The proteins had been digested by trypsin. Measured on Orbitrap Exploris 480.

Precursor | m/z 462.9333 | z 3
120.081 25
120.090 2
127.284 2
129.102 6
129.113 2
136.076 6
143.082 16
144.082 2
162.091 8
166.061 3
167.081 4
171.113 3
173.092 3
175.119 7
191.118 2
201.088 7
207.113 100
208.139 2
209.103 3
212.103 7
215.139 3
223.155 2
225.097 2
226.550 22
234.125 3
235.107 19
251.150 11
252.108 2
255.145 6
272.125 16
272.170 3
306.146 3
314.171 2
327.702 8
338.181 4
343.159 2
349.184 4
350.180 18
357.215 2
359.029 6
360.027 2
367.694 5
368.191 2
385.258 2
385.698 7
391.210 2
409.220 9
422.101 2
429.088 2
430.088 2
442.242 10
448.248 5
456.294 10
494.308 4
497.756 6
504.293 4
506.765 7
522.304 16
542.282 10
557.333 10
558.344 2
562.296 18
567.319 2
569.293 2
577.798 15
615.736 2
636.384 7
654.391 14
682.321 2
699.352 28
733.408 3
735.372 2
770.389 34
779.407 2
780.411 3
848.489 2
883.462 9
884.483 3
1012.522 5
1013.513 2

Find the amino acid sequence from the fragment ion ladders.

The precursor's neutral mass is 1385.778 Da, given m/z 462.9333 and charge 3+.

y series from the C-terminal end, starting value H2O + H+ (19.018):
y1 175.119: +156.101 = R
y2 272.170: +97.051 = P
y3 385.258: +113.088 = L/I
y4 456.294: +71.036 = A
y5 557.333: +101.039 = T
y6 654.391: +97.058 = P
Intact peptide (MH+) less the final y ion: 732.39 = residues not identified by this step

b series from the N-terminal end, starting value H+ (1.007):
b2 251.150: +250.143 = a mass that would fit H + L/I
b3 338.181: +87.031 = S
b4 409.220: +71.039 = A
b5 522.304: +113.084 = L/I
b7 733.408: +211.104 = a mass that would fit N + P

What the steps support is [250.143 Da]SAL[211.104 Da]PTALPR; they leave the rest open. Each L may be isoleucine.

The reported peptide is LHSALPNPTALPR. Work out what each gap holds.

The gap of 250.143 is LH, calculated 250.143.
The gap of 211.104 is PN, calculated 211.096.
Its calculated mass is 1385.778 Da, and the precursor gives 1385.778.

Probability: 0.99
Peak assignments: 129.113 (Imm-R); 175.119 (y1); 223.155 (a2); 251.150 (b2); 255.145 (y2-NH3); 272.170 (y2); 327.702 (y6++); 338.181 (b3); 385.258 (y3); 391.210 (b4-H2O); 409.220 (b4); 456.294 (y4); 494.308 (a5); 504.293 (b5-H2O); 522.304 (b5); 557.333 (y5); 636.384 (y6-H2O); 654.391 (y6); 733.408 (b7)